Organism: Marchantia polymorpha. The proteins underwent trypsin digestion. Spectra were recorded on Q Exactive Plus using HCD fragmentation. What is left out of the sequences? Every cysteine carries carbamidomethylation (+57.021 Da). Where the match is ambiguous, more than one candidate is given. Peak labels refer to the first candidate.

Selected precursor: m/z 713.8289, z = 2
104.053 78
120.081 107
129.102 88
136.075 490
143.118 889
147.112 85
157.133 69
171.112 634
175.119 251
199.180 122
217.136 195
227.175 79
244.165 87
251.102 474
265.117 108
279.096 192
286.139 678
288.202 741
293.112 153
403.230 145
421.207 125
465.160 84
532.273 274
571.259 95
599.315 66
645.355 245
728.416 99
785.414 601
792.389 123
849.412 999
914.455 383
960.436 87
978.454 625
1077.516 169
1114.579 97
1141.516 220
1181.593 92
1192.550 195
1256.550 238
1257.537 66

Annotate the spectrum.
175.119 -> y1, 288.202 -> y2, 403.230 -> y3, 532.273 -> y4, 645.355 -> y5, 792.389 -> y6, 849.412 -> y7, 978.454 -> y8, 1141.516 -> y9, 571.259 -> y9 2+, 1256.550 -> y10, 171.112 -> b2, 286.139 -> b3, 785.414 -> y7-CH4SO, 914.455 -> y8-CH4SO, 960.436 -> y8-H2O, 1077.516 -> y9-CH4SO, 1192.550 -> y10-CH4SO, 143.118 -> a2, 251.102 -> int. DY-CO, 265.117 -> int. YE-CO, 279.096 -> int. DY, 293.112 -> int. YE, 465.160 -> int. DYEG, 104.053 -> Imm-M, 136.075 -> Imm-Y

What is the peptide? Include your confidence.
GLDYEGM(+15.99)IEDLR [very high]